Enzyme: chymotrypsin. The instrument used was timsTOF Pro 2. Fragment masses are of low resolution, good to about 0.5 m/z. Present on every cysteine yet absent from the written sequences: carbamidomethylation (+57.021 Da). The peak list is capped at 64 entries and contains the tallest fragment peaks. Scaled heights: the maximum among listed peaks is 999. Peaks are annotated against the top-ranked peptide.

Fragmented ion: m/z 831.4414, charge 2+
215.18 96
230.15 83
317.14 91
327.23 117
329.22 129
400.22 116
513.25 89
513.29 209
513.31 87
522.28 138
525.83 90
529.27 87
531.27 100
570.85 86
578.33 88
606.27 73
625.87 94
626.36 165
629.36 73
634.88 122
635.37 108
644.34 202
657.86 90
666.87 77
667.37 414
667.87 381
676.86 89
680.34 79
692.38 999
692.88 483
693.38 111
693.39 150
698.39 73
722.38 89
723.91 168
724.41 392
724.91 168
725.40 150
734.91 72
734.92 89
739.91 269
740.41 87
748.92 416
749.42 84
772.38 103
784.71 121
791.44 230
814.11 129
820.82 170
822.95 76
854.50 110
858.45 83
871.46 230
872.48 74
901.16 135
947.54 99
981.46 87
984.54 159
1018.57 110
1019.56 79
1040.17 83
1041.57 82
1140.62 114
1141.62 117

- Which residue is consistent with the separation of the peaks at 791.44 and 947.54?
  Spacing 156.10 -> arginine (R), residue mass 156.10.

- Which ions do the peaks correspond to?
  [(522.28, "y4"), (791.44, "y7"), (947.54, "y8"), (1018.57, "y9"), (667.37, "y12^2+"), (724.41, "y13^2+"), (215.18, "b2"), (329.22, "b3"), (531.27, "b5"), (644.34, "b6"), (871.46, "b8"), (984.54, "b9"), (1041.57, "b10"), (1140.62, "b11"), (692.38, "b13^2+"), (748.92, "b14^2+"), (513.29, "b5-H2O"), (626.36, "b6-H2O"), (698.39, "b7-NH3"), (854.50, "b8-NH3"), (872.48, "b8 13C"), (1019.56, "y9 13C")]

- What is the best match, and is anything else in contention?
  TLNSDLARLGVQDLF
Match confidence: 0.99

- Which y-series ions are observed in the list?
  y4, y7, y8, y9, y12 and y13.

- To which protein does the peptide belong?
  Leukocyte elastase inhibitor (SERPINB1, P30740), residues 283 to 297.